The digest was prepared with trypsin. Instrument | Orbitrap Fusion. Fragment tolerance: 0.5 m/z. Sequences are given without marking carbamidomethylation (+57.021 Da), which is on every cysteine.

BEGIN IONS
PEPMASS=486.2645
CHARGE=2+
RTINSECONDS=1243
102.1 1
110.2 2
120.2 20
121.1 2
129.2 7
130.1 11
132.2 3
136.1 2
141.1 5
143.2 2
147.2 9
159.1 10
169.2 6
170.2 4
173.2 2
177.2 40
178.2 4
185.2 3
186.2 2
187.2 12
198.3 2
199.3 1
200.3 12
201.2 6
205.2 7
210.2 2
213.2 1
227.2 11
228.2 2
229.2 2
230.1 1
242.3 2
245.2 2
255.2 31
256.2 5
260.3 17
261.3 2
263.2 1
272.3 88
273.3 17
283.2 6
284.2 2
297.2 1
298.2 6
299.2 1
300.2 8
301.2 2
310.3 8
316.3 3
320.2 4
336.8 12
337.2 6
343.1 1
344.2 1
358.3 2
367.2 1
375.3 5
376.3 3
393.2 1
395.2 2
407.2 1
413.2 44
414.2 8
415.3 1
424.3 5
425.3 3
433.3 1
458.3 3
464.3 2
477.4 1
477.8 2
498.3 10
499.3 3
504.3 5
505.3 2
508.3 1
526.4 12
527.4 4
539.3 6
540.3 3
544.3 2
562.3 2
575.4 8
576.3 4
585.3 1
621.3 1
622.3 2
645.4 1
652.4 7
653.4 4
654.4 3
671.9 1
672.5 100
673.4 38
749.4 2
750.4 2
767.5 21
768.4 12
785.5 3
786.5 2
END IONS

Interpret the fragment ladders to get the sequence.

Precursor at m/z 486.2645 and 2+, hence neutral mass 970.514 Da.

The y ladder begins at 19.018 (water plus a proton) and is read from the C-terminus:
y1 147.2: +128.2 = K/Q
y2 260.3: +113.1 = L/I
y3 375.3: +115.0 = D
y4 504.3: +129.0 = E
y5 575.4: +71.1 = A
y6 672.5: +97.1 = P
y7 785.5: +113.0 = L/I
From the last y ion up to MH+: 186.0 = W

Matched peptide: WIPAEDIK. Calculated mass: 970.512 Da. The masses do not tell L from I or K from Q, so that choice is not read from the ladders.

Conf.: very strong
Annotation:
m/z 147.2: y1
m/z 260.3: y2
m/z 375.3: y3
m/z 504.3: y4
m/z 575.4: y5
m/z 672.5: y6
m/z 336.8: y6²⁺
m/z 785.5: y7
m/z 300.2: b2
m/z 129.2: y1-H2O
m/z 130.1: y1-NH3
m/z 767.5: y7-H2O
m/z 272.3: a2
m/z 505.3: y4+i
m/z 576.3: y5+i
m/z 673.4: y6+i
m/z 768.4: y7-H2O+i